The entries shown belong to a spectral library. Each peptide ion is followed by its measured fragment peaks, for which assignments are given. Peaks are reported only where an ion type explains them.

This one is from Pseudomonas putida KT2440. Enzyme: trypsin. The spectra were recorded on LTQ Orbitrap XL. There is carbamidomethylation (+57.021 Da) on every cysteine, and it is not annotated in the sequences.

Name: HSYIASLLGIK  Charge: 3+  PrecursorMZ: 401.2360
84.0812 5 Imm-K-17
86.0969 100 Imm-L/I
110.0716 16 Imm-H
129.1022 19 y1-18
130.0863 7 y1-17
147.1124 23 y1
159.0759 8 int AS
225.0979 17 b2
317.2169 24 y3
388.1605 26 b3
430.3010 32 y4
501.2441 23 b4
543.3873 5 y5
572.2834 5 b5
630.4150 21 y6
641.3007 2 b6-18
Estimated probability: 99%